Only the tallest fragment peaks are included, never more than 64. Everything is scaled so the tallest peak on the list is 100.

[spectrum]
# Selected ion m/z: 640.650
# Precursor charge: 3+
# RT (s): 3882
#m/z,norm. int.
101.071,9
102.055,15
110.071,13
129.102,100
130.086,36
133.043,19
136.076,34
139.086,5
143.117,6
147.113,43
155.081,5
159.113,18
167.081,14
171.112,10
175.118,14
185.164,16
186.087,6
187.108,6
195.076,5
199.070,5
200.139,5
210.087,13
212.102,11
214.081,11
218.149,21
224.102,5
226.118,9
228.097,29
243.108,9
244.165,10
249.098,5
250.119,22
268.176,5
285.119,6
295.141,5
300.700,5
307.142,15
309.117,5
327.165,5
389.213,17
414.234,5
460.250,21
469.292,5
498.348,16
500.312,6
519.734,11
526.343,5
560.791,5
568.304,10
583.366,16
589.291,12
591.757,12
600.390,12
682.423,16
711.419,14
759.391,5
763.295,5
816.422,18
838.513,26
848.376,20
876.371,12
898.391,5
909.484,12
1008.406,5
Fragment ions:
* 147.113 = y1
* 218.149 = y2
* 389.213 = y4
* 460.250 = y5
* 589.291 = y6
* 759.391 = y8
* 816.422 = y9
* 526.343 = b5
* 583.366 = b6
* 711.419 = b7
* 129.102 = y1-H2O
* 130.086 = y1-NH3
* 200.139 = y2-H2O
* 268.176 = b2-NH3
* 909.484 = b9-H3PO4
* 560.791 = b12-H3PO4 2+
* 498.348 = a5
* 212.102 = int. PGG
* 243.108 = int. AGN
* 101.071 = imm(Q)
* 102.055 = imm(E)
Top candidate: KRAAVGQES(+79.97)PGGLEAGNAK
Posterior probability: 99%
PTMs: phosphorylation on S9
Theoretical neutral mass: 1918.9262 Da
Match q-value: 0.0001
From protein: Sister chromatid cohesion protein PDS5 homolog A (PDS5A, Q29RF7)
Neutral mass: 1918.928 Da
Order not fixed by the main ion series: K1-V5, E8-P10, G12-L13, G16-N17

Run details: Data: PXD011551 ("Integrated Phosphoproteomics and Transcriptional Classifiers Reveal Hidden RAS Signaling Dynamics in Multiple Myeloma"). Material from Homo sapiens was analysed. Phosphoproteomics of human multiple myeloma cell lines to study RAS-related signaling. Here two lines, MM.1S and AMO-1, are profiled in three biological replicates each, label-free. Sample details: health: multiple myeloma; strain: MM.1S; extract: phosphopeptide enrichment (Fe3+-IMAC). Protease: trypsin. Instrument: Q Exactive Plus, HCD.